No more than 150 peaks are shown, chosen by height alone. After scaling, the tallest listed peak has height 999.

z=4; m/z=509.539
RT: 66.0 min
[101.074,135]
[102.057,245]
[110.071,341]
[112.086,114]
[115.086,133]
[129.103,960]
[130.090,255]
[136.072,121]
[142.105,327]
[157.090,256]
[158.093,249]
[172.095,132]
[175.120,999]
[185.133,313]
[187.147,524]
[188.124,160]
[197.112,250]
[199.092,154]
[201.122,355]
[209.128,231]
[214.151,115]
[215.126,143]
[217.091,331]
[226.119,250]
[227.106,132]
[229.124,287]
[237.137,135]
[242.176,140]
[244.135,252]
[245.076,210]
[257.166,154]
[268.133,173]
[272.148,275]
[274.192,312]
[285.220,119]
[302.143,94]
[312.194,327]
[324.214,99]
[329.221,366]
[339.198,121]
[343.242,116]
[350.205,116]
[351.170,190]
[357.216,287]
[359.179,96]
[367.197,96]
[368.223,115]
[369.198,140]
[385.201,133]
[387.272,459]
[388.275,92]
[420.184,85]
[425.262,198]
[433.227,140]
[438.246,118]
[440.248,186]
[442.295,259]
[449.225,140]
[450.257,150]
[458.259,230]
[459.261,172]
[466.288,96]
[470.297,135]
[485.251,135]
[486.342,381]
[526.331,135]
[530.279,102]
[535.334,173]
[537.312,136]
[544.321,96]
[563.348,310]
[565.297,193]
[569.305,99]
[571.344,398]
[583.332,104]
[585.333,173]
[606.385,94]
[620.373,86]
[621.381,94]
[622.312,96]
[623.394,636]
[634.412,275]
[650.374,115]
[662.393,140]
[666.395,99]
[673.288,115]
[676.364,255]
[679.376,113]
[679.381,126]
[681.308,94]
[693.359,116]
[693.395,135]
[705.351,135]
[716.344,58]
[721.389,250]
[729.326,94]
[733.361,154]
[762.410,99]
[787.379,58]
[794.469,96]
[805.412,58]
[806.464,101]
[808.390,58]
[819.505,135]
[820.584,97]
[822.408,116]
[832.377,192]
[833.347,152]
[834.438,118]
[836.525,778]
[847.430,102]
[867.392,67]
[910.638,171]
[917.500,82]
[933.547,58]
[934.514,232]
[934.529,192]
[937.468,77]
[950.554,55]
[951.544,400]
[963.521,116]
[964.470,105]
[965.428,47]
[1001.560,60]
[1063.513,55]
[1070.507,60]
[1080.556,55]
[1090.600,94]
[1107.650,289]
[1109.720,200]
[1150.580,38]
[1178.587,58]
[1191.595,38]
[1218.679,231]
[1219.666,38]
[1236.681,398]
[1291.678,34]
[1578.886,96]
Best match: TLKDLLDEGVDGRHVIVR
Match probability: 99%
Mods: none; Calculated mass: 2034.1222 Da; Matched intensity: 34%; Bonds covered: 13 of 17; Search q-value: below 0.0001; Organism: Corynebacterium glutamicum; Order not shown by the fragments: T1-K3, G9-V10, G12-R13
Peak identities: 175.12 = y1, 274.19 = y2, 387.27 = y3, 486.34 = y4, 623.39 = y5, 836.53 = y7, 951.54 = y8, 1107.65 = y10, 1236.68 = y11, 676.36 = y12++, 343.24 = b3, 458.26 = b4, 571.34 = b5, 257.17 = y2-NH3, 606.39 = y5-NH3, 819.51 = y7-NH3, 933.55 = y8-H2O, 934.53 = y8-NH3, 1090.60 = y10-NH3, 1218.68 = y11-H2O, 1219.67 = y11-NH3, 440.25 = b4-H2O, 187.15 = a2, 357.22 = int. LKD, 450.26 = int. GRHV, 470.30 = int. LKDL, 110.07 = imm. H, 112.09 = imm. R-NH3, 388.28 = y3 isotope

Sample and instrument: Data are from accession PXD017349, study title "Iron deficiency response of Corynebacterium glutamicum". The sample is from Corynebacterium glutamicum ATCC 13032. Cells disrupted by bead beating; soluble proteins digested in solution with trypsin; ultrafiltered through a 10 kDa filter; nanoLC-MS/MS shotgun (DDA) and SWATH-MS on a TripleTOF 6600. Sample details: strain: ATCC 13032; genotype: wild type; material: cells; medium: glucose minimal medium; time: late exponential phase; treatment: regular iron; dose: 36 µM iron. The peptides come from proteins digested with trypsin. MS instrument: TripleTOF 6600.